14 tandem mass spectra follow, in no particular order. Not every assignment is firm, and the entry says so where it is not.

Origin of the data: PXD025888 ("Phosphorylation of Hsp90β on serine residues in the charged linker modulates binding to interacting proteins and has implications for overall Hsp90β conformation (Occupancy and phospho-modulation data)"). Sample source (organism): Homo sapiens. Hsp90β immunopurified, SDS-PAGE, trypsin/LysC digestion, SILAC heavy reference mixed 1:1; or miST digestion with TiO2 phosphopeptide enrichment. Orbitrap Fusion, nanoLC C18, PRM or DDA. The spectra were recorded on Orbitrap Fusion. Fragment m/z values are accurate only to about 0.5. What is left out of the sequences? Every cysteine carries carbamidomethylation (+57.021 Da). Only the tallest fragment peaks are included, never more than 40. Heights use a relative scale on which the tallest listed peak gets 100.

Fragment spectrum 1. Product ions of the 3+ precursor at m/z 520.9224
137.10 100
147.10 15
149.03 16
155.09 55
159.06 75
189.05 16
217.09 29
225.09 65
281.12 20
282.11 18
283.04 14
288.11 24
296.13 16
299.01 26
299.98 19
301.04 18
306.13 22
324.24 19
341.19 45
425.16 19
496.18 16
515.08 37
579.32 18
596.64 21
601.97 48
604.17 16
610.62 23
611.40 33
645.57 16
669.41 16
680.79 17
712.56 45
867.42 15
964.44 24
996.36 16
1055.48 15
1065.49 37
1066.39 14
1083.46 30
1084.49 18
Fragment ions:
  137.10 y1-H2O
  159.06 Imm-W
  225.09 b2
  155.09 y1
  601.97 b11-H2O²⁺
  341.19 y2
  712.56 y12²⁺
  1065.49 y8
  515.08 prec-H2O³⁺
  964.44 y7
  610.62 b11²⁺
  425.16 b4
  324.24 y2-NH3
  496.18 b5
  604.17 y10²⁺
  1066.39 y8+i
Proposed sequence: HSEAATAQR[+10.0083]EEWK[+8.0142], 99%

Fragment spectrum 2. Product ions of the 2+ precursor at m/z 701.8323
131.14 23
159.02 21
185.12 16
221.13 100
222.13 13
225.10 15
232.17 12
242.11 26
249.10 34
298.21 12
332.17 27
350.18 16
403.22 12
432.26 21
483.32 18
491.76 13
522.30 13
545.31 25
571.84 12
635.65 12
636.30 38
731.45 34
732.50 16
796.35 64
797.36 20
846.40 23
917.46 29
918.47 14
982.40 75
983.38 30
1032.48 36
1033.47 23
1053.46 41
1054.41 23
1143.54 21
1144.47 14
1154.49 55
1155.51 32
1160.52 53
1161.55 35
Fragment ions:
  221.13 a2
  982.40 y7
  796.35 y6
  1154.49 y9
  1053.46 y8
  636.30 y5
  249.10 b2
  1155.51 y9+i
  983.38 y7+i
  332.17 b3-H2O
  1054.41 y8+i
  159.02 Imm-W
  797.36 y6+i
  350.18 b3
  185.12 y1
  491.76 y7²⁺
  522.30 y4
  298.21 y2
  403.22 b4-H2O
Proposed sequence: TFTAWCNSHLR[+10.0083], 99%

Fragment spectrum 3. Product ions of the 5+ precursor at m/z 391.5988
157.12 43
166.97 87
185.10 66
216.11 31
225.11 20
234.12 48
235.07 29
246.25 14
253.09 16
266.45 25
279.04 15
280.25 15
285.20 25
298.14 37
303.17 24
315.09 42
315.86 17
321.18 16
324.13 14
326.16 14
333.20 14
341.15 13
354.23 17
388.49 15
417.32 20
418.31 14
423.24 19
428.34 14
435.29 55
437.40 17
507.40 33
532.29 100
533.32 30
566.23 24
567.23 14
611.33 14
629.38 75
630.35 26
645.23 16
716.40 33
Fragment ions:
  532.29 y4
  629.38 y5
  185.10 y1
  435.29 y3
  234.12 b2
  298.14 y2
  507.40 b14³⁺
  716.40 y6
  216.11 b2-H2O
  533.32 y4+i
  630.35 y5+i
  303.17 b3-H2O
  321.18 b3
Proposed sequence: K[+8.0142]PSPQDSHDTHSPPHLR[+10.0083], 99%

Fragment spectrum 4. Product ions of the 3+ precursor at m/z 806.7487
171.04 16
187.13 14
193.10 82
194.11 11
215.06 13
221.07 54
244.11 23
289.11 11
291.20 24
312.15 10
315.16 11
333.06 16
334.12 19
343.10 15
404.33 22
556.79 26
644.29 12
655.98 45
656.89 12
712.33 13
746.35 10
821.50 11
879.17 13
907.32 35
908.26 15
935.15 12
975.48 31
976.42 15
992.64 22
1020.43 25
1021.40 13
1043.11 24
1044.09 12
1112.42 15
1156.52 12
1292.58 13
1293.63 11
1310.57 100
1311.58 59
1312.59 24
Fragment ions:
  1310.57 y12
  193.10 a2
  1311.58 y12+i
  221.07 b2
  655.98 y12²⁺
  975.48 y9
  556.79 y10²⁺
  1043.11 y19²⁺
  291.20 y2
  404.33 y3
  992.64 y18²⁺
  334.12 b3
  976.42 y9+i
  1112.42 y10
  712.33 y13²⁺
  935.15 y17²⁺
  821.50 y15²⁺
  746.35 y6
Proposed sequence: GYLTDLNSMIPTHGGDINDIK[+8.0142]K[+8.0142], 99%

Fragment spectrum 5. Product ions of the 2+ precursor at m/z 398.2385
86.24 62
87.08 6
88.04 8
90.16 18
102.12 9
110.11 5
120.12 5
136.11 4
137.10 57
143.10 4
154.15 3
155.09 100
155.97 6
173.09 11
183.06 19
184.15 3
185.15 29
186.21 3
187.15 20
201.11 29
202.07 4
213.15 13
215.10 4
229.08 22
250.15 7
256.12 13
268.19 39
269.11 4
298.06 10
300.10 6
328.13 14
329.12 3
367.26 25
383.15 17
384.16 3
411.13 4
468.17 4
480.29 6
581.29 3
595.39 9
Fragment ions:
  155.09 y1
  86.24 Imm-L/I
  137.10 y1-H2O
  268.19 y2
  201.11 b2
  367.26 y3
  183.06 b2-H2O
  173.09 a2
  298.06 b3-H2O
  102.12 a1
  595.39 y5
  250.15 y2-H2O
  480.29 y4
  411.13 b4-H2O
Proposed sequence: EADIVIK[+8.0142], 99%

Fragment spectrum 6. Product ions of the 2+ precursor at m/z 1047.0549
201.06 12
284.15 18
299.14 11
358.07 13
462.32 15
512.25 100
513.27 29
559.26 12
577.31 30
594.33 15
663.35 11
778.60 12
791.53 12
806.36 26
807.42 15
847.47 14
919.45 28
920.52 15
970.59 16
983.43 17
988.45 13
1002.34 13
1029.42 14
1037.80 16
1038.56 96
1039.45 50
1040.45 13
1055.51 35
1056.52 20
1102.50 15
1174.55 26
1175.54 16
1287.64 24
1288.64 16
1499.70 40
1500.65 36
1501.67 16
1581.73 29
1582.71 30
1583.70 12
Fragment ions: no ion series assigned
Proposed sequence: no reliable match

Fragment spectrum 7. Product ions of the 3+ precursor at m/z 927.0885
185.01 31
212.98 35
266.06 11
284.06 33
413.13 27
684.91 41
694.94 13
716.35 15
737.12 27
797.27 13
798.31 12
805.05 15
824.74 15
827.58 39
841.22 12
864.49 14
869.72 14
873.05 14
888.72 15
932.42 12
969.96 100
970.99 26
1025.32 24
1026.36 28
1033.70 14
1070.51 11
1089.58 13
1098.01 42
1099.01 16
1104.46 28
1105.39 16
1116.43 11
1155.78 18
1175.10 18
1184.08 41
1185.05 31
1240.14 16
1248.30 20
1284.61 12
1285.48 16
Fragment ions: no ion series assigned
Proposed sequence: unassigned

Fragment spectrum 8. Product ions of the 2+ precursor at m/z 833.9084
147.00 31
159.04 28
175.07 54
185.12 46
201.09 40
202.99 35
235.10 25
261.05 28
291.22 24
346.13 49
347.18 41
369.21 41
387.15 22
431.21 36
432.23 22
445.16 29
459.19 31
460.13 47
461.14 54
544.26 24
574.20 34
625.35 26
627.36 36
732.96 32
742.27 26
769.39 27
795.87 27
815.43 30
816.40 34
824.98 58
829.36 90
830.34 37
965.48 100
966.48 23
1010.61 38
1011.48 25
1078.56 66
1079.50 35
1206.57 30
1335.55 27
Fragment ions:
  965.48 y8
  829.36 y7
  1078.56 y9
  824.98 prec-H2O²⁺
  461.14 b4
  175.07 a2
  185.12 y1
  369.21 y3
  830.34 y7+i
  627.36 y5
  202.99 b2
  1079.50 y9+i
  732.96 y12²⁺
  1206.57 y10
  1335.55 y11
  742.27 y6
  966.48 y8+i
Proposed sequence: AMEEQLK[+8.0142]SDEELAR[+10.0083], 99%

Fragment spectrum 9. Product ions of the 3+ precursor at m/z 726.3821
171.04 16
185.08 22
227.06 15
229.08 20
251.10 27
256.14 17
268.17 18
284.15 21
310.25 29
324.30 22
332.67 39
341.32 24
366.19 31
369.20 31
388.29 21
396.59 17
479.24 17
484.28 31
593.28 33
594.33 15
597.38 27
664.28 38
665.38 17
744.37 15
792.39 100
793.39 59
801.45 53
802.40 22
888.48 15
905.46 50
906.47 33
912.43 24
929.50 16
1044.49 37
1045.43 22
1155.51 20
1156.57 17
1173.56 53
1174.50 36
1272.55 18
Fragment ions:
  792.39 b7
  793.39 b7+i
  1173.56 y10
  801.45 y7
  905.46 b8
  332.67 b6²⁺
  664.28 b6
  1044.49 y9
  1174.50 y10+i
  593.28 b5
  484.28 y4
  366.19 b3
  369.20 y3
  251.10 b2
  597.38 y5
  912.43 y8-NH3
  1045.43 y9+i
  802.40 y7+i
  185.08 y3²⁺
  1155.51 y10-H2O
  268.17 y2
  1272.55 y11
  665.38 b6+i
  479.24 b4
  396.59 b7²⁺
  1156.57 y10-H2O+i
  929.50 y8
  888.48 b8-NH3
  594.33 b5+i
  744.37 y6
Proposed sequence: LHDINAQLVEDQGFLDTLK[+8.0142], 99%

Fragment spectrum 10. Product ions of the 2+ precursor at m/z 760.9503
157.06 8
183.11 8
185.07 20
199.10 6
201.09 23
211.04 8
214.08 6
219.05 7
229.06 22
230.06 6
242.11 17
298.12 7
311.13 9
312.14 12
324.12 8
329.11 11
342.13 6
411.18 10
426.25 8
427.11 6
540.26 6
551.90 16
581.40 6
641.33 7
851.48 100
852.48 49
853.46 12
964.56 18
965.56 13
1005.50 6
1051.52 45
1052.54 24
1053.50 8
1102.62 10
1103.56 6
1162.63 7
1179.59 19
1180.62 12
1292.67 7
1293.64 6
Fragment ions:
  851.48 y7
  852.48 y7+i
  1051.52 y9
  1052.54 y9+i
  201.09 a2
  229.06 b2
  185.07 y1
  1179.59 y10
  964.56 y8
  965.56 y8+i
  1180.62 y10+i
  411.18 y3
  211.04 b2-H2O
  324.12 b3-H2O
  426.25 y7²⁺
  298.12 y2
  1162.63 y10-NH3
  641.33 y5
  1292.67 y11
  581.40 y10-H2O²⁺
  342.13 b3
  1293.64 y11+i
Proposed sequence: EVLQSLPLTEIIR[+10.0083], 99%

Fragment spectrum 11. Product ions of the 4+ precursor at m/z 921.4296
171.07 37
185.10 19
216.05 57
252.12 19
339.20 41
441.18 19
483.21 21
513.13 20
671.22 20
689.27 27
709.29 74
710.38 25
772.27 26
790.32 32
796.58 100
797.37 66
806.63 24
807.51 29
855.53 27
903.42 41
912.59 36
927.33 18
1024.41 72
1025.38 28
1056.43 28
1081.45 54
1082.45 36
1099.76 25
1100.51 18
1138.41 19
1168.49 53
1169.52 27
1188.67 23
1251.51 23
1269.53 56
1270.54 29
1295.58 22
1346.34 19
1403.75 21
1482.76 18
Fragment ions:
  709.29 y7
  1024.41 y10
  1269.53 y13
  1081.45 y11
  1168.49 y12
  339.20 y3
  171.07 b2
  1082.45 y11+i
  1270.54 y13+i
  1056.43 y31³⁺
  1025.38 y10+i
  1169.52 y12+i
  772.27 b22³⁺
  710.38 y7+i
  1099.76 y32³⁺
  1251.51 y13-H2O
  1188.67 y23²⁺
  1295.58 y25²⁺
  1403.75 y27²⁺
  483.21 y5
  1346.34 y26²⁺
  927.33 y9
  1482.76 y29²⁺
Proposed sequence: GLSQMTTSADTDVDTSK[+8.0142]DK[+8.0142]TESVTSGPMSPEGSPSK[+8.0142], 99%

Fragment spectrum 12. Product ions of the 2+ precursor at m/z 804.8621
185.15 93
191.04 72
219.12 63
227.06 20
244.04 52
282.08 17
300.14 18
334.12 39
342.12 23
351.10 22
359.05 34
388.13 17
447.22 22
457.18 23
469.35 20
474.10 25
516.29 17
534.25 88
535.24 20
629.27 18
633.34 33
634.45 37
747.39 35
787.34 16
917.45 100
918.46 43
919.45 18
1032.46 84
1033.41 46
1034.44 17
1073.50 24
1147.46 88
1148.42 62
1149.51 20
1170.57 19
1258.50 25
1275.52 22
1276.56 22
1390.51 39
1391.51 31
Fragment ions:
  917.45 y8
  185.15 y1
  1147.46 y10
  534.25 y4
  1032.46 y9
  191.04 a2
  219.12 b2
  1148.42 y10+i
  1033.41 y9+i
  918.46 y8+i
  334.12 b3
  1390.51 y12
  747.39 y6
  633.34 y5
  1391.51 y12+i
  1258.50 y11-NH3
  447.22 y3
  1275.52 y11
  535.24 y4+i
  629.27 y11-H2O²⁺
  300.14 y2
  516.29 y4-H2O
  282.08 y2-H2O
  787.34 b7-H2O or y7-NH3
Proposed sequence: FADQDDIGNVSFDR[+10.0083], 99%

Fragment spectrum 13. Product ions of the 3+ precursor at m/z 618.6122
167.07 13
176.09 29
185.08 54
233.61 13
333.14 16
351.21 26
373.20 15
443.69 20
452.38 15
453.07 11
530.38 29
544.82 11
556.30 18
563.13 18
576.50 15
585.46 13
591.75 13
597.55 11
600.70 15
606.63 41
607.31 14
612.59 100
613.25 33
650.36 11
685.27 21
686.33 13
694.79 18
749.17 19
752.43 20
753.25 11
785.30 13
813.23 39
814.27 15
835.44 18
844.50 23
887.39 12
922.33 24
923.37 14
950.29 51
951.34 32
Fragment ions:
  612.59 prec-H2O³⁺
  185.08 y1
  950.29 b7
  813.23 b6
  951.34 b7+i
  176.09 y2²⁺
  351.21 y2
  844.50 y12²⁺
  685.27 b5
  752.43 b11²⁺
  443.69 y6-H2O²⁺
  556.30 b4
  835.44 b12²⁺ or y12-H2O²⁺
  694.79 b10²⁺
  814.27 b6+i
  585.46 y8²⁺
  233.61 y3²⁺
  167.07 y1-H2O
  887.39 y6-NH3
  453.07 y6²⁺
Proposed sequence: R[+10.0083]MEEEQHHWDDR[+10.0083]R[+10.0083], 99%

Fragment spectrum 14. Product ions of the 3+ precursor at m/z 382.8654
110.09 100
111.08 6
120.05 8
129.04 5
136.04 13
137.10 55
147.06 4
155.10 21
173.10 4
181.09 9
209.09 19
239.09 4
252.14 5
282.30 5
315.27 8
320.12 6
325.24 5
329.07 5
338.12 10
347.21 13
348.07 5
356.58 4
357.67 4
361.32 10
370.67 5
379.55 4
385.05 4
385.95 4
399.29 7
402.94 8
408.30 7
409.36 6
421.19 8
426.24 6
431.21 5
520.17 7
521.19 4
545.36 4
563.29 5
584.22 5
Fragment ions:
  110.09 Imm-H
  137.10 y1-H2O
  155.10 y1
  209.09 b2
  338.12 b3
  361.32 b6²⁺
  181.09 a2
  320.12 b3-H2O
  426.24 y4
  325.24 y3
  282.30 y5²⁺
  563.29 y5
  584.22 b5
Proposed sequence: HAEM[+15.9949]VHTGLK[+8.0142], 99%